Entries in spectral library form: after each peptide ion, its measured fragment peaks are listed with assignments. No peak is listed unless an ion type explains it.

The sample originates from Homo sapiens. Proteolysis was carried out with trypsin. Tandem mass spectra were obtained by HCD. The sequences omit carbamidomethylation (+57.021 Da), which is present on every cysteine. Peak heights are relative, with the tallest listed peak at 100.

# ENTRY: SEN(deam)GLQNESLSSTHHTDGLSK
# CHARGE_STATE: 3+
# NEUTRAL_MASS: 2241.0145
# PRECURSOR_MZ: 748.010
ProductMz	Intensity	assignment
189.087	87	a2
217.082	75	b2
234.145	32	y2
286.140	17	internal N(deam)GL
332.109	28	b3
371.120	16	b4-H2O
389.131	26	b4
404.250	39	y4
484.206	18	b5-H2O
519.279	16	y5
585.284	25	y11(2+)
620.327	25	y6
641.825	18	y12(2+)
685.342	55	y13(2+)
740.857	20	y14-H2O(2+)
749.861	32	y14(2+)
757.385	43	y7
797.874	18	y15-H2O(2+)
798.371	25	y15-NH3(2+)
806.881	92	y15(2+)
861.906	40	y16-H2O(2+)
862.399	100	y16-NH3(2+)
870.910	59	y16(2+)
894.447	21	y8
927.458	20	y17(2+)
955.964	45	y18(2+)
995.481	15	y9
1004.477	16	y19-H2O(2+)
1004.959	20	b19(2+)
1013.479	84	y19(2+)
1082.524	20	y10
1169.549	40	y11
1369.676	21	y13
Confidence: confident

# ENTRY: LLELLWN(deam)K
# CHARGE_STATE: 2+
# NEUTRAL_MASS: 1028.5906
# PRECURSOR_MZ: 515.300
ProductMz	Intensity	assignment
129.103	12	y1-H2O
130.087	6	y1-NH3
147.113	13	y1
159.092	14	imm W
199.181	100	a2
215.139	12	internal LE-CO
227.176	34	b2
243.134	24	internal LE
262.140	23	y2
272.176	3	internal LW-CO
300.171	5	internal LW
302.114	5	internal WN(deam)
338.206	5	b3-H2O
356.218	30	b3
415.197	7	internal LWN(deam)
448.219	45	y3
469.301	4	b4
542.297	7	internal ELLW
561.304	23	y4
674.388	25	y5
785.420	16	y6-H2O
803.430	76	y6
916.515	25	y7
Confidence: probable

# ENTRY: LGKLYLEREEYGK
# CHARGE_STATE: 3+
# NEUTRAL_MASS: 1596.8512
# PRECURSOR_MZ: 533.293
ProductMz	Intensity	assignment
129.103	100	y1-H2O
130.086	16	y1-NH3
136.076	42	imm Y
147.113	25	y1
186.124	31	y2-H2O
204.135	14	y2
299.208	7	b3
367.196	13	y3
412.293	13	b4
495.597	16	y12(3+)
593.791	31	y9(2+)
650.333	52	y10(2+)
714.381	13	y11(2+)
742.891	42	y12(2+)
910.418	7	y7
1023.520	11	y8
1186.572	9	y9
Confidence: confident

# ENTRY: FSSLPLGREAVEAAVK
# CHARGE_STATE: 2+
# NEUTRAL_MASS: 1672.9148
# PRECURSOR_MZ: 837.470
ProductMz	Intensity	assignment
120.082	42	imm F
129.103	53	y1-H2O
130.087	55	y1-NH3
147.114	100	y1
207.114	13	a2
217.098	16	b2-H2O
228.172	12	y2-H2O
235.109	16	b2
246.182	77	y2
304.131	83	b3-H2O
317.220	35	y3
322.141	25	b3
388.257	50	y4
417.216	25	b4-H2O
517.301	16	y5
579.320	10	b11(2+)
620.359	35	y12(2+)
643.843	30	b12(2+)
670.356	12	b13-H2O(2+)
679.362	40	b13(2+)
714.882	17	b14(2+)
720.417	12	y14(2+)
828.465	14	precursor-H2O(2+)
828.965	16	precursor-H2O(2+) 13C
1157.634	18	b11
1239.711	44	y12
1286.680	32	b12
1357.716	17	b13
1400.761	13	a14
1428.754	50	b14
1499.829	12	a15
1527.824	31	b15
Confidence: confident

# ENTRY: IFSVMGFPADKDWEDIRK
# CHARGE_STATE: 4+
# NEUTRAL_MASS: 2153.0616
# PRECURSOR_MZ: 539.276
ProductMz	Intensity	assignment
120.082	100	imm F
129.103	9	y1-H2O
159.114	33	internal SV-CO
187.109	13	internal SV
189.071	6	internal MG
233.167	36	a2
235.110	6	internal FS
244.131	5	internal DK
261.162	13	b2
284.126	12	internal PAD
316.168	8	internal FPA
330.184	8	b3-H2O
336.141	6	internal MGF
412.222	7	internal PADK
416.301	46	y3
458.237	36	y11(3+)
527.251	7	internal PADKD
531.330	11	y4
545.293	9	y8(2+)
602.806	11	y9(2+)
617.315	6	b6-H2O
638.326	19	y10(2+)
660.373	9	y5
677.852	6	y11-H2O(2+)
678.344	7	y11-NH3(2+)
686.852	100	y11(2+)
760.391	9	y12(2+)
788.898	22	y13(2+)
846.452	20	y6
854.418	25	y14(2+)
961.480	20	y7
1089.573	7	y8
1204.604	7	y9
1372.696	7	y11
Confidence: confident